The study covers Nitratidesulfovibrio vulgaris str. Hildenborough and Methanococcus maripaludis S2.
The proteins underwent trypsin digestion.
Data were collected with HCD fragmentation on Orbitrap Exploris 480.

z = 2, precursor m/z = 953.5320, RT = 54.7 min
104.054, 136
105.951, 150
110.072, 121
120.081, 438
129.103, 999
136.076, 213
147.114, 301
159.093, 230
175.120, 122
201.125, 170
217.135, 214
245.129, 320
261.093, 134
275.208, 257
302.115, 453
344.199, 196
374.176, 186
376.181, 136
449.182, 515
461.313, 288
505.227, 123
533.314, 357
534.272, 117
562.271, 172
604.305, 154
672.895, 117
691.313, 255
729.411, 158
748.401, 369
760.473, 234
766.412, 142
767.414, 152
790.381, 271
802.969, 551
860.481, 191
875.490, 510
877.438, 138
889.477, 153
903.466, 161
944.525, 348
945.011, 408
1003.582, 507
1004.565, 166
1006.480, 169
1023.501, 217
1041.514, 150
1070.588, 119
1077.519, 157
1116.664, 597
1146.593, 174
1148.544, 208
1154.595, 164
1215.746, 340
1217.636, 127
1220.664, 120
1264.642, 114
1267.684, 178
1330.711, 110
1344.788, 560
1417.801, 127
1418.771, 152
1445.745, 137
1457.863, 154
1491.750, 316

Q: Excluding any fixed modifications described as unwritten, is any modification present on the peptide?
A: No modifications to list.

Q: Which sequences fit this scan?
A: WDFIEVLKDALDSVKK (confidence 0.90)

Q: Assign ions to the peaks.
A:
y1 147.114
y2 275.208
y4 461.313
y7 760.473
y8 875.490
y9 1003.582
y10 1116.664
y11 1215.746
y12 1344.788
y12 2+ 672.895
y13 1457.863
y14 2+ 802.969
y15 2+ 860.481
b2 302.115
b3 449.182
b4 562.271
b5 691.313
b6 790.381
b7 903.466
b9 1146.593
b10 1217.636
b11 1330.711
b12 1445.745
y1-H2O 129.103
a4 534.272
p-H2O 2+ 944.525
p-NH3 2+ 945.011
imm. F 120.081
imm. W 159.093
Probably co-isolated: APILDGAQMGSLLVPFVAAEEPFDEIK (3+, m/z 953.17): b8 766.412, y7 877.438, y8 1006.480, b11 1041.514, y9 1077.519, b12 1154.595, b13 1267.684, y13 1491.750